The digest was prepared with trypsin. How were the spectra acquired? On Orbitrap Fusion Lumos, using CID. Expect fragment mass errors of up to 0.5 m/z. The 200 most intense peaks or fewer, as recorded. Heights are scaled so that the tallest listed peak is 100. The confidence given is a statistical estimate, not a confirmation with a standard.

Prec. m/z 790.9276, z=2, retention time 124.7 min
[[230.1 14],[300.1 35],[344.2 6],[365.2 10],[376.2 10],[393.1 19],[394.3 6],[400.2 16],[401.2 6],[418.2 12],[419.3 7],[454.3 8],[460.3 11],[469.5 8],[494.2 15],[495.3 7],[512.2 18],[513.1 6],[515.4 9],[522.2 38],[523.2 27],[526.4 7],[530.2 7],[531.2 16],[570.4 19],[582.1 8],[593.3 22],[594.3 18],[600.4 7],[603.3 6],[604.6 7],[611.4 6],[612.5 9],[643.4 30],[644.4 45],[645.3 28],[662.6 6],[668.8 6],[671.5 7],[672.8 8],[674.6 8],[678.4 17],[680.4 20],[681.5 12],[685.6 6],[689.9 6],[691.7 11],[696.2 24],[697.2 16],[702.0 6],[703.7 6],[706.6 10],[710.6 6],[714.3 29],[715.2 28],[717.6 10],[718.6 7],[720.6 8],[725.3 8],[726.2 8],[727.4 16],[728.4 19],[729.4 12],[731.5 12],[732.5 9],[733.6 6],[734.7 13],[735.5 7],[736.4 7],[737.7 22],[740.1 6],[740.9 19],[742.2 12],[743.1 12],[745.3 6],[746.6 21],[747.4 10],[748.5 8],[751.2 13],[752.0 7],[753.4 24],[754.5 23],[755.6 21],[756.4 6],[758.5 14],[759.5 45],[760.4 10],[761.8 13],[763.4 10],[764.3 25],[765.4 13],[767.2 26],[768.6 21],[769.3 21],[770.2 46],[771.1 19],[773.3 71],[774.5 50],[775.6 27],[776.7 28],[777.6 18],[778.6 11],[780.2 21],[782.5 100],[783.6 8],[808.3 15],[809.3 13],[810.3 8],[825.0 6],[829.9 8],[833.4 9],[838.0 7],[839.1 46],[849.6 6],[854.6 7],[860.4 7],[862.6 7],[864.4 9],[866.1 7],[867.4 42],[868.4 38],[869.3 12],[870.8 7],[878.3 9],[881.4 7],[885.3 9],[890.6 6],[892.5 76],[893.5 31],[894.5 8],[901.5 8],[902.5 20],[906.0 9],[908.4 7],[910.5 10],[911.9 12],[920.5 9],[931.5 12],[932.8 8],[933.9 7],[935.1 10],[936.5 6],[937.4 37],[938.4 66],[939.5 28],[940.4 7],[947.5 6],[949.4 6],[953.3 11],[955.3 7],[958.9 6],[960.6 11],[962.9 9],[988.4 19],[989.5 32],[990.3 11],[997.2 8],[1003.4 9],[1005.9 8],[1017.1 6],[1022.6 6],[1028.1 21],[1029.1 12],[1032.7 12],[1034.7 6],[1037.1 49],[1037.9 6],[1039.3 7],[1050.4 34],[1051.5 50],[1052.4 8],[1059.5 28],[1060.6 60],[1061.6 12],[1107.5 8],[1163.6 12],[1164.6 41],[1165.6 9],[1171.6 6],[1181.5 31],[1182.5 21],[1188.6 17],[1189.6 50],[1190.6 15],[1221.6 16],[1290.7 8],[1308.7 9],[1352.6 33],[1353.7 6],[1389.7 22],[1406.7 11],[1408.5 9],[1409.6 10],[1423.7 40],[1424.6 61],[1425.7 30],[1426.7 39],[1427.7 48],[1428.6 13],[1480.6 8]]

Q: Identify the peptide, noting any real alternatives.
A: [TMT6plex]-YEASQELLGSVR
Confidence in the match: very high
Alternatives: none in contention

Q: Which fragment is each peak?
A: {"344.2": "y3-NH3", "365.2": "a1", "393.1": "b1", "394.3": "b1 13C", "400.2": "y4-H2O", "418.2": "y4", "494.2": "a2", "522.2": "b2", "530.2": "y10++", "531.2": "y5", "593.3": "b3", "644.4": "y6", "680.4": "b4", "681.5": "b4 13C", "773.3": "y7", "808.3": "b5", "901.5": "y8", "937.4": "b6", "988.4": "y9", "1050.4": "b7", "1059.5": "y10", "1163.6": "b8", "1171.6": "y11-NH3", "1188.6": "y11", "1389.7": "b11-NH3", "1406.7": "b11"}

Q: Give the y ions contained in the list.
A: y4, y5, y6, y7, y8, y9, y10 and y11.